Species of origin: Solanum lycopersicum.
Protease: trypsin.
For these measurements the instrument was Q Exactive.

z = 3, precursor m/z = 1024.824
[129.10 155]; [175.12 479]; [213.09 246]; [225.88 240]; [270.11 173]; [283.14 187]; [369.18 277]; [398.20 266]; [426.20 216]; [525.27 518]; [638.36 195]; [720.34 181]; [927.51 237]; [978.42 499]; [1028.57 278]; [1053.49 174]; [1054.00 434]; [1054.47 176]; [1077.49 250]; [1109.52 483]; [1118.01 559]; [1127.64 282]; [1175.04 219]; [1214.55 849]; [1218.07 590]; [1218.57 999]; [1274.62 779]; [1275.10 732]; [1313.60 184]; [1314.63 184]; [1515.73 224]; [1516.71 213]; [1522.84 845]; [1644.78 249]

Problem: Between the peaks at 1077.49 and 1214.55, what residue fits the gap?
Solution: gap=137.06; residue=histidine (H); residue mass=137.06

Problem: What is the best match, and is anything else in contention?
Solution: VGPDGVLSIESSSSLETTVHVEEGMEIDR
Match probability: 99%

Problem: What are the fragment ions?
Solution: {"129.10": "a2", "175.12": "y1", "213.09": "PD internal", "270.11": "GPD internal", "369.18": "b4", "398.20": "a5", "426.20": "b5", "525.27": "b6", "638.36": "b7", "720.34": "y6", "978.42": "y8", "1053.49": "y19^2", "1077.49": "y9", "1118.01": "y20^2", "1214.55": "y10", "1218.07": "y22^2", "1218.57": "y22^2 iso1", "1274.62": "y23^2", "1313.60": "y11", "1515.73": "y13", "1644.78": "y14"}

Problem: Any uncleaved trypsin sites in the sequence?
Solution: The peptide contains none.

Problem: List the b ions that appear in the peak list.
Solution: b4, b5, b6 and b7.

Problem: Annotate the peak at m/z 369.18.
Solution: The peak at m/z 369.18 is assigned to b4, which represents the first 4 residues (VGPD), charge 1+.